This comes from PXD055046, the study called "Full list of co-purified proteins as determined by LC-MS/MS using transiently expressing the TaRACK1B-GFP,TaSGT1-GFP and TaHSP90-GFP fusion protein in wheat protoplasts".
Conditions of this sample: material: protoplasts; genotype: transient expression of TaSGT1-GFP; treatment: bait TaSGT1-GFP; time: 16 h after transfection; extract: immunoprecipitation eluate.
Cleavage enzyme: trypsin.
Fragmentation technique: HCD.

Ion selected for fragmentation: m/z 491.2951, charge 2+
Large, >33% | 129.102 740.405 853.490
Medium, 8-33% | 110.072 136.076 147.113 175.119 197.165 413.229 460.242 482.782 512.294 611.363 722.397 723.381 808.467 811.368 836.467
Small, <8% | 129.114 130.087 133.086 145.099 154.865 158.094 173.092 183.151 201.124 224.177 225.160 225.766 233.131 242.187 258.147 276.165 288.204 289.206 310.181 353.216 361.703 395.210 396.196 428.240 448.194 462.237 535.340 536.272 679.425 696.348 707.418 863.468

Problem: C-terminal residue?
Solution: It is arginine (R).

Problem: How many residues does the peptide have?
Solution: Length: 8 residues.

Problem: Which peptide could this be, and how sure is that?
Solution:
1. KLEVVHTR, firm

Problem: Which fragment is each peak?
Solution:
110.072,imm. H
129.114,imm. R
158.094,y1-NH3
175.119,y1
224.177,b2-H2O
225.160,b2-NH3
242.187,b2
276.165,y2
353.216,b3-H2O
361.703,y6-H2O 2+
396.196,y3-NH3
413.229,y3
482.782,p-NH3 2+
512.294,y4
611.363,y5
722.397,y6-H2O
723.381,y6-NH3
740.405,y6
836.467,y7-NH3
853.490,y7